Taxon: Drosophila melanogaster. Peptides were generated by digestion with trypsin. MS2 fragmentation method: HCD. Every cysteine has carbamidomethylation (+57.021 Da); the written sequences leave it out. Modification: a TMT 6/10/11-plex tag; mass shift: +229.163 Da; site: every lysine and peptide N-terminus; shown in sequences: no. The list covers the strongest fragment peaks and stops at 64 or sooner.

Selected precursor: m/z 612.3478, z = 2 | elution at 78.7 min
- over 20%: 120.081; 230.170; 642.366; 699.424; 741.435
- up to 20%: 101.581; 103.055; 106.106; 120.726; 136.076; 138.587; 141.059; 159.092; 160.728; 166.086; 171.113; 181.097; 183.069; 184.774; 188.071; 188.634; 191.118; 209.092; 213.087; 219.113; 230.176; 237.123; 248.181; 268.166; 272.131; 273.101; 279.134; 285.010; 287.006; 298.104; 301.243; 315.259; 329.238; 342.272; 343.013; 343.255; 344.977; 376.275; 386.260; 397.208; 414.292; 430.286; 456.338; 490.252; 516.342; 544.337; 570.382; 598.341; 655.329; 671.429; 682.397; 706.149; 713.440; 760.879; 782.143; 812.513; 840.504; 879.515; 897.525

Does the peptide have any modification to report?
No.

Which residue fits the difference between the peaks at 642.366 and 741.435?
That is a gap of 99.069, so it matches valine (V) (residue mass 99.068).

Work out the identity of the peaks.
y1 +F 166.09
y2 +A 237.12
b1 +V 329.24
b2 +T 430.29
b4 +PD 642.37
b5 +V 741.44
b6 +V 840.50
y2-H2O 219.11
a1 301.24
a5 713.44
a6 812.51
internal PD 213.09
imm. F 120.08
cleaved tag 230.17

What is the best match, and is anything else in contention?
1) VTPDVVFAF | almost certain

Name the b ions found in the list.
b1, b2, b4, b5 and b6.

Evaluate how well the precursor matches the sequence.
A theoretical m/z of 612.3473 puts the error at +0.8 ppm.

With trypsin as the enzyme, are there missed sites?
It has none.

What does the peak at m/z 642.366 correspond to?
m/z 642.366, ion b4, the first 4 residues (VTPD), charge 1+.